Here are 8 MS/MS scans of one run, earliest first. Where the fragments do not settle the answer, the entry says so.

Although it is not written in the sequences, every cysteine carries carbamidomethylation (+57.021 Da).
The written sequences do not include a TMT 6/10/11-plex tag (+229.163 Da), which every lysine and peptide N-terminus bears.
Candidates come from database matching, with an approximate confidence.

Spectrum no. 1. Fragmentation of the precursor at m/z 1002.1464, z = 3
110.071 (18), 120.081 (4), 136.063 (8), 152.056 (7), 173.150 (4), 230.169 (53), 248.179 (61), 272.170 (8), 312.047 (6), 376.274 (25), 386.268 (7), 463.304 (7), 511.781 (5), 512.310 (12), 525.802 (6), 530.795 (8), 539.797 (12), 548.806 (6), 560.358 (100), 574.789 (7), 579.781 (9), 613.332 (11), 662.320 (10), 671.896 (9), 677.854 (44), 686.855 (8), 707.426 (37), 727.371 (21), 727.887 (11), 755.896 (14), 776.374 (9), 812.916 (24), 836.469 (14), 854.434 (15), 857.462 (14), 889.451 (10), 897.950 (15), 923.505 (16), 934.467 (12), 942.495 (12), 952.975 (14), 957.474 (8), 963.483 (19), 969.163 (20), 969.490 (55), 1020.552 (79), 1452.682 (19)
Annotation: 376.274 y1 | 463.304 y2 | 560.358 y3 | 707.426 y4 | 836.469 y5 | 923.505 y6 | 1020.552 y7 | 386.268 b1 | 662.320 b10++ | 1452.682 b11 | 776.374 b12++ | 272.170 y3-NH3++ | 512.310 b3-H3PO4 | 934.467 b7-H2O | 539.797 b9-H3PO4++ | 579.781 b9-H2O++ | 613.332 b10-H3PO4++ | 677.854 b11-H3PO4++ | 755.896 b13-H3PO4++ | 812.916 b14-H3PO4++ | 969.163 p-H3PO4+++ | 110.071 immonium H | 120.081 immonium F | 230.169 cleaved tag | 969.490 p-H3PO4+++ isotope
Sequence: RGS[Phospho]AVATSHFEVGNTCPSEFPSK picked at isotope +1, 0.55 / RGS[Phospho]AVATSHFEVGN[Deamidated]TCPSEFPSK, 0.25 / RGSAVATS[Phospho]HFEVGNTCPSEFPSK picked at isotope +1, 0.10 / RGSAVAT[Phospho]SHFEVGNTCPSEFPSK picked at isotope +1, 0.05
Protein: PHD finger protein 3 (PHF3, Q92576); Precursor neutral mass: 3003.417 Da (M+1 peak)

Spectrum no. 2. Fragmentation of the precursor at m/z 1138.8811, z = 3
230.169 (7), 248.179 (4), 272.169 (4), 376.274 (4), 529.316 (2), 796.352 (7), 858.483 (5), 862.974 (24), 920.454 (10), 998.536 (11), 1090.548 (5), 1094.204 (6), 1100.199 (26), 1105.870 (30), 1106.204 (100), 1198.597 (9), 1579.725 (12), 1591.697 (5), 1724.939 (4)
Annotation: 376.274 y1 | 858.483 y5 | 1724.939 y13 | 862.974 y13++ | 998.536 y15++ | 529.316 b3 | 920.454 b6 | 1198.597 y19-H3PO4++ | 1591.697 b12-H3PO4 | 796.352 b12-H3PO4++ | 230.169 cleaved tag
Sequence: GIEFEDESS[Phospho]DRDARPALETQPQQEK picked at isotope +1, 0.45 / GIEFEDES[Phospho]SDRDARPALETQPQQEK picked at isotope +1, 0.40
The doubt is over which residue is modified.
Protein: Soluble lamin-associated protein of 75 kDa (FAM169A, Q9Y6X4); Precursor neutral mass: 3413.621 Da (M+1 peak)

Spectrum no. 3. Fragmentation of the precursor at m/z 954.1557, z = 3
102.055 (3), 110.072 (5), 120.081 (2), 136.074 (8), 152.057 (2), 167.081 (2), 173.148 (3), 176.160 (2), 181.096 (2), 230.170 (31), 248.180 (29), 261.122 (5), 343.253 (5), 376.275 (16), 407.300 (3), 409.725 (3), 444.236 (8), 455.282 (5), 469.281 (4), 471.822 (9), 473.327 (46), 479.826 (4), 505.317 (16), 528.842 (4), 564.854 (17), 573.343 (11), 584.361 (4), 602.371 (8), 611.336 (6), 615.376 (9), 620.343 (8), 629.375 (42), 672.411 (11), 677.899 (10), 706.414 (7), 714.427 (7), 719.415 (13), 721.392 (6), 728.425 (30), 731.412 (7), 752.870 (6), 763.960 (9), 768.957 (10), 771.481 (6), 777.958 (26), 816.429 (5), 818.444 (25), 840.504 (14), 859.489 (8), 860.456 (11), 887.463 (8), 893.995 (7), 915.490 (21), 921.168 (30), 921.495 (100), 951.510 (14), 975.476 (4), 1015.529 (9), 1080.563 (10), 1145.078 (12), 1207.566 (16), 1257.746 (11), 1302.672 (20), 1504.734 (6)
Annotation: 376.275 y1 | 473.327 y2 | 602.371 y3 | 731.412 y4 | 860.456 y5 | 975.476 y6 | 343.253 b1 | 407.300 b3++ | 471.822 b4++ | 564.854 b6++ | 1257.746 b7 | 629.375 b7++ | 677.899 b8++ | 728.425 b9++ | 777.958 b10++ | 859.489 b11++ | 584.361 y3-H2O | 1207.566 y8-H3PO4 | 1504.734 y11-H3PO4 | 752.870 y11-H3PO4++ | 719.415 b9-H2O++ | 768.957 b10-H2O++ | 893.995 b12-H3PO4++ | 951.510 b13-H3PO4++ | 1080.563 b15-H3PO4++ | 1145.078 b16-H3PO4++ | 921.168 p-H3PO4+++ | 102.055 immonium E | 136.074 immonium Y | 230.170 cleaved tag | 921.495 p-H3PO4+++ isotope
Sequence: LLKEGEEPTVYS[Phospho]DEEEPK picked at isotope +1, 0.99
Cleavages seen: 15 of 17; Protein: Membrane-associated progesterone receptor component 1 (PGRMC1, O00264); Precursor neutral mass: 2859.445 Da (M+1 peak)

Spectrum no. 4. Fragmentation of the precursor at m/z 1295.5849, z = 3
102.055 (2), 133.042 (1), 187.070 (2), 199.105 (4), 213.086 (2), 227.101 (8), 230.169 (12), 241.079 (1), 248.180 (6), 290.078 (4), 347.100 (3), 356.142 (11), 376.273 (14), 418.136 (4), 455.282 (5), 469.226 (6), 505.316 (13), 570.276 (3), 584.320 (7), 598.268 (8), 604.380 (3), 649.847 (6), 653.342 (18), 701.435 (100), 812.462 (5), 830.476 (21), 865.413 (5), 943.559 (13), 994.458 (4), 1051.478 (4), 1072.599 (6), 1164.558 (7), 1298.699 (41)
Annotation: 376.273 y1 | 505.316 y2 | 604.380 y3 | 701.435 y4 | 830.476 y5 | 943.559 y6 | 1072.599 y7 | 1298.699 y9 | 649.847 y9++ | 455.282 b3 | 584.320 b4 | 812.462 y5-H2O | 653.342 b5-H3PO4 | 865.413 b7-H3PO4 | 994.458 b8-H3PO4 | 1051.478 b9-H3PO4 | 1164.558 b10-H3PO4 | 187.070 int EG | 199.105 int TP | 213.086 int PD | 227.101 int PE | 290.078 int EC | 347.100 int GEC | 356.142 int PEE | 418.136 int CEQ | 469.226 int PEEL | 598.268 int PEELE | 102.055 immonium E | 133.042 immonium C(cam) | 230.169 cleaved tag
Sequence: GPAES[Phospho]PDEGITTTEGEGECEQTPEELEPVEK picked at isotope +2, 0.95
Cleavages seen: 10 of 30; Protein: Microtubule-associated protein 1B (MAP1B, P46821); Precursor neutral mass: 3883.733 Da (M+2 peak)

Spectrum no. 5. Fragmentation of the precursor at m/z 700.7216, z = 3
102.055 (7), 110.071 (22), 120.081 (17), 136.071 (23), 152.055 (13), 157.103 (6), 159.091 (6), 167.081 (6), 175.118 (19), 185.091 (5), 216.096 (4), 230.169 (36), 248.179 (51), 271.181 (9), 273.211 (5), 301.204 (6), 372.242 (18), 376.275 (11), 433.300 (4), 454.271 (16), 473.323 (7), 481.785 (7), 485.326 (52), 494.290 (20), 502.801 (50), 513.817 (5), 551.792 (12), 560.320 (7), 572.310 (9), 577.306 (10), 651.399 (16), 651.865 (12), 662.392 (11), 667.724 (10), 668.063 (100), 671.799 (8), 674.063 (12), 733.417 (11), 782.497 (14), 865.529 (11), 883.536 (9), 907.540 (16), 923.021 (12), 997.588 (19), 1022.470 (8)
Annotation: 175.118 y1 | 271.181 y4++ | 551.792 y9++ | 301.204 b1 | 372.242 b2 | 485.326 b3 | 782.497 b6 | 883.536 b7 | 997.588 b8 | 907.540 y8-H3PO4 | 454.271 y8-H3PO4++ | 502.801 y9-H3PO4++ | 651.399 b5-H2O | 865.529 b7-H2O | 273.211 a1 | 667.724 p-H3PO4+++ | 230.169 cleaved tag | 668.063 p-H3PO4+++ isotope
Sequence: AALPSLTNPPSLS[Phospho]PIRR picked at isotope +1, 0.60 / AALPSLTNPPS[Phospho]LSPIRR picked at isotope +1, 0.35
The doubt is over which residue is modified.
Protein: Huntingtin (HTT, P42858); Precursor neutral mass: 2099.143 Da (M+1 peak)

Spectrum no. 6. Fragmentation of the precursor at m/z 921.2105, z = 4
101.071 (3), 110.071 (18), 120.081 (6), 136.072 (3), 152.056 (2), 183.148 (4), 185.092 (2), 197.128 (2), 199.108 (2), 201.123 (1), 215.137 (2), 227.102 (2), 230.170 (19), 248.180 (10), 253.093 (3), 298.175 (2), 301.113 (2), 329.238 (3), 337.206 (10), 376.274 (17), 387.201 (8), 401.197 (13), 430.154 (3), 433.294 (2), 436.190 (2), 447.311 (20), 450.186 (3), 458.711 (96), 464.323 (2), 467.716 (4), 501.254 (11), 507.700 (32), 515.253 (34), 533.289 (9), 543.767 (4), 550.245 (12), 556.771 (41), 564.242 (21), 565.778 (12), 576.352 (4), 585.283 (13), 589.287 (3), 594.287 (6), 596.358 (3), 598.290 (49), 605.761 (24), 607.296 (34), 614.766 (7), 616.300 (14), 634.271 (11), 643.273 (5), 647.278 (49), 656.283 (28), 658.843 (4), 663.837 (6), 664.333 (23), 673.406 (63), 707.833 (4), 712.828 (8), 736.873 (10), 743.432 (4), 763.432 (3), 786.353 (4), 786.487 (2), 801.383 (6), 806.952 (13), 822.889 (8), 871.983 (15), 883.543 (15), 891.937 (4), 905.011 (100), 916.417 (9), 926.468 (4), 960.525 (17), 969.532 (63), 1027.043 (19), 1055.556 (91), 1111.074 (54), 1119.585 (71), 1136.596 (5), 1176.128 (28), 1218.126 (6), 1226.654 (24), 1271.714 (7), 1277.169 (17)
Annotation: 376.274 y1 | 447.311 y2 | 576.352 y3 | 673.406 y4 | 337.206 y4++ | 786.487 y5 | 883.543 y6 | 1271.714 y9 | 806.952 y12++ | 905.011 y14++ | 969.532 y15++ | 1027.043 y16++ | 1055.556 y17++ | 1119.585 y18++ | 1176.128 y19++ | 1226.654 y20++ | 1277.169 y21++ | 450.186 b5++ | 507.700 b6++ | 564.242 b7++ | 614.766 b8++ | 960.525 y15-H2O++ | 1111.074 y18-NH3++ | 533.289 b3-H3PO4 | 664.333 b4-H3PO4 | 801.383 b5-H3PO4 | 401.197 b5-H3PO4++ | 916.417 b6-H3PO4 | 458.711 b6-H3PO4++ | 515.253 b7-H3PO4++ | 565.778 b8-H3PO4++ | 605.761 b8-H2O++ | 616.300 b9-H3PO4++ | 656.283 b9-H2O++ | 712.828 b10-H2O++ | 736.873 b11-H3PO4++ | 822.889 b13-H3PO4++ | 197.128 int PV | 199.108 int EP-CO | 215.137 int LT | 227.102 int EP | 253.093 int HD | 301.113 int QGD | 430.154 int QGDE | 101.071 immonium Q | 110.071 immonium H | 120.081 immonium F | 230.170 cleaved tag
Sequence: S[Phospho]FSMHDLTTIQGDEPVGQRPYQPLPEAK picked at isotope +2, 0.60 / SFS[Phospho]MHDLTTIQGDEPVGQRPYQPLPEAK picked at isotope +2, 0.35
The doubt is over which residue is modified.
Protein: Receptor expression-enhancing protein 3 (REEP3, Q6NUK4); Precursor neutral mass: 3680.813 Da (M+2 peak)

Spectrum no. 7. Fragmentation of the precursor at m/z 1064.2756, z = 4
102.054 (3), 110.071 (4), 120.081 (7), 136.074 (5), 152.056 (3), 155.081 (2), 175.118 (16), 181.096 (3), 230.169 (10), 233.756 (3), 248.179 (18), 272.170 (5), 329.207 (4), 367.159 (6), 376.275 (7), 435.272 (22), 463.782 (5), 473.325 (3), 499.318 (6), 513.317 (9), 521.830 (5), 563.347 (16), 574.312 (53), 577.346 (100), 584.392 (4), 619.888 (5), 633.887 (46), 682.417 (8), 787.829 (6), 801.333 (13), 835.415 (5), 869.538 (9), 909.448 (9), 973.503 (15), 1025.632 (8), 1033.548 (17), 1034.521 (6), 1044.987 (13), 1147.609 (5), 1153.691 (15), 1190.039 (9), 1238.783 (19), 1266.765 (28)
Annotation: 175.118 y1 | 1147.609 y10 | 574.312 y10++ | 869.538 b6 | 435.272 b6++ | 463.782 b7++ | 1025.632 b8 | 513.317 b8++ | 1153.691 b9 | 577.346 b9++ | 1266.765 b10 | 633.887 b10++ | 682.417 b11++ | 155.081 int PG | 367.159 int PPGD | 120.081 immonium F | 136.074 immonium Y | 230.169 cleaved tag
Sequence: RVVLGDGVQLPPGDYSTT[Phospho]PGGTLFSTT[Phospho]PGGTRIIYDR picked at isotope +1, 0.15 / RVVLGDGVQLPPGDYS[Phospho]TTPGGTLFSTT[Phospho]PGGTRIIYDR picked at isotope +1, 0.05 / RVVLGDGVQLPPGDYSTTPGGTLFS[Phospho]TT[Phospho]PGGTRIIYDR picked at isotope +1, 0.05
The doubt is over which residue is modified.
Precursor neutral mass: 4253.073 Da (M+1 peak)

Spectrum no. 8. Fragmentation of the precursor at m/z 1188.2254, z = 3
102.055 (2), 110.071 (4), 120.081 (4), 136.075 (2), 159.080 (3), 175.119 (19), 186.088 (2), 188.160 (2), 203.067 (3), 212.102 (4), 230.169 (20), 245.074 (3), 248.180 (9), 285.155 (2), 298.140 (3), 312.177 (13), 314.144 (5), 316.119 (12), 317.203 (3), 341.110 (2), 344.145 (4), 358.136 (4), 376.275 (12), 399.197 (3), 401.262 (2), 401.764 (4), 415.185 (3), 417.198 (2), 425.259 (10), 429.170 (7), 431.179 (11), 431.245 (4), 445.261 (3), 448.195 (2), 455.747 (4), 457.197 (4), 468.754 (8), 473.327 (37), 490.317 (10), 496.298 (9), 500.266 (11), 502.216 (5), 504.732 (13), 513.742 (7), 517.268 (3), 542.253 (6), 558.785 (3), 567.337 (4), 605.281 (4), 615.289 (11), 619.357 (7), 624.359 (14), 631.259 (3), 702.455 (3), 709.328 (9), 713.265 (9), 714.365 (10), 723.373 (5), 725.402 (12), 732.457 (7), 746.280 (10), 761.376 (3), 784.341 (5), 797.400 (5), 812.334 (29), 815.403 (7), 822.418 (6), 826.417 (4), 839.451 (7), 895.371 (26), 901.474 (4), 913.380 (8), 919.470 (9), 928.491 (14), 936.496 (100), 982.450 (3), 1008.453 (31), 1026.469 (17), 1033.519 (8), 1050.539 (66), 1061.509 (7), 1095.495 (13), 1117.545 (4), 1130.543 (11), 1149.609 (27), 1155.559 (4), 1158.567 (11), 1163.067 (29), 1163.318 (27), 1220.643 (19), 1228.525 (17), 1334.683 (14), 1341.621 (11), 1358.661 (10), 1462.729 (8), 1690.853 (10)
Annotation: 175.119 y1 | 312.177 y2 | 425.259 y3 | 496.298 y4 | 567.337 y5 | 624.359 y6 | 725.402 y7 | 839.451 y8 | 936.496 y9 | 468.754 y9++ | 1050.539 y10 | 1149.609 y11 | 1220.643 y12 | 1334.683 y13 | 1462.729 y14 | 1690.853 y16 | 317.203 b1 | 431.245 b2 | 713.265 b4 | 812.334 b5 | 913.380 b6 | 1026.469 b7 | 1228.525 b9 | 1341.621 b10 | 822.418 y8-NH3 | 919.470 y9-NH3 | 1033.519 y10-NH3 | 517.268 y10-NH3++ | 723.373 y14-NH3++ | 1158.567 y22-NH3++ | 500.266 b3-H3PO4 | 615.289 b4-H3PO4 | 714.365 b5-H3PO4 | 815.403 b6-H3PO4 | 895.371 b6-H2O | 928.491 b7-H3PO4 | 1008.453 b7-H2O | 1095.495 b8-H2O | 1130.543 b9-H3PO4 | 1358.661 b11-H3PO4 | 784.341 a5 | 186.088 int NA | 203.067 int SD | 212.102 int NP | 245.074 int ED | 285.155 int NAV | 314.144 int QNA | 344.145 int DID | 358.136 int DQN | 399.197 int NAVN | 417.198 int TISD | 429.170 int DQNA | 431.179 int SDID | 102.055 immonium E | 110.071 immonium H | 230.169 cleaved tag
Sequence: SNS[Phospho]DVTISDIDAEDVLDQNAVNPNTGAALHR picked at isotope +2, 0.98
Cleavages seen: 23 of 30; Protein: Signal-induced proliferation-associated 1-like protein 2 (SIPA1L2, Q9P2F8); Precursor neutral mass: 3561.654 Da (M+2 peak)

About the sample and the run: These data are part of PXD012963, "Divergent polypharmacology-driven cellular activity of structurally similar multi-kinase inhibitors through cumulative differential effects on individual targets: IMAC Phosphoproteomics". Species: Homo sapiens. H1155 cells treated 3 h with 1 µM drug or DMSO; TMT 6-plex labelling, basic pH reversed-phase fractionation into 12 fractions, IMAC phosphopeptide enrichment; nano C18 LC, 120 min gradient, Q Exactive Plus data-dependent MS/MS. Recorded for this sample: strain: NCI-H1155; material: cells; health: lung cancer cell line; dose: 1 µM; time: 3 h; extract: IMAC phosphopeptide enrichment; tmt channels: DMSO vehicle, foretinib, cabozantinib (duplicates each). Digestion enzyme: trypsin.